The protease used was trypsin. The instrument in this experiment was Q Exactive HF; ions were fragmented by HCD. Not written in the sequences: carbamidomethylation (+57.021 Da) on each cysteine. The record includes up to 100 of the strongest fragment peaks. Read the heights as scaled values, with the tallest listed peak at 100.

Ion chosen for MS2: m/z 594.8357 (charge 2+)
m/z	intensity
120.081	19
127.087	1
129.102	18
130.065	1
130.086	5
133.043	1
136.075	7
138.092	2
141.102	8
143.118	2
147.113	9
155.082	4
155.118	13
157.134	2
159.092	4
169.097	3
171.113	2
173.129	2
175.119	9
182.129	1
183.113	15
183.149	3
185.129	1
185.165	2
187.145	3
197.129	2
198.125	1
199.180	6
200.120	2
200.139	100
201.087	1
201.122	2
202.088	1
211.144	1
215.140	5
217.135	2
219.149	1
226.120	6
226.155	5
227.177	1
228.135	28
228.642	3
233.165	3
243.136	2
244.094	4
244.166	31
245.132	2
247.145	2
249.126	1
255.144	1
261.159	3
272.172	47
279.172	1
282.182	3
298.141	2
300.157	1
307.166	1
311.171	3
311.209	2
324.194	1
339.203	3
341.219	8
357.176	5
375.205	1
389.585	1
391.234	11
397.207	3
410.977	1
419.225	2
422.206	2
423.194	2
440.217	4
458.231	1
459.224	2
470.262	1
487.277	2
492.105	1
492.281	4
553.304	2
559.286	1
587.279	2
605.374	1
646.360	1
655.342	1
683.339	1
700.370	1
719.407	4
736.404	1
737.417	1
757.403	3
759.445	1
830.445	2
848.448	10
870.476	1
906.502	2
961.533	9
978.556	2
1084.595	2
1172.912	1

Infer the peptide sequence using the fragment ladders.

Precursor at m/z 594.8357 and 2+, hence neutral mass 1187.657 Da.

y series, read from the C-terminus, starting from water plus a proton (19.018):
y1 147.113: +128.095 = K
y2 244.166: +97.053 = P
y3 391.234: +147.068 = F
y4 492.281: +101.047 = T
y6 719.407: +227.126 = a gap that could be A + R, or L/I + N, or Q + V
y7 848.448: +129.041 = E
y8 961.533: +113.085 = L/I
From the end of the y ladder to the whole peptide (MH+): 227.13 = a gap that could be A + R, or L/I + N, or Q + V

Series: b; read from: N-terminus; start: a proton (1.007):
b2 228.135: +227.128 = a gap that could be A + R, or L/I + N, or Q + V
b3 341.219: +113.084 = L/I
b4 470.262: +129.043 = E

The steps fix (227.128 Da)LE(227.126 Da)TFPK, where a mass stands for residues that they leave open. Any L could be I.

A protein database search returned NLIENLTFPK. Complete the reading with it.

227.128 = NL (calculated 227.127)
227.126 = NL (calculated 227.127)
The whole peptide comes to 1187.655 Da, against 1187.657 measured.

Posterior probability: 99%
Interpreted peaks: {"y1": 147.113, "y2": 244.166, "y3": 391.234, "y4": 492.281, "y6": 719.407, "y7": 848.448, "y8": 961.533, "b2": 228.135, "b3": 341.219, "b4": 470.262, "y1-H2O": 129.102, "y1-NH3": 130.086, "y2-H2O": 226.155, "y7-H2O": 830.445, "b3-NH3": 324.194, "a2": 200.139, "int LT-CO": 187.145, "int LT-H2O": 197.129, "int LI-CO": 199.180, "int LT": 215.140, "int LI": 227.177, "int IE": 243.136, "int EN": 244.094, "int TF": 249.126, "int IEN": 357.176, "imm(F)": 120.081}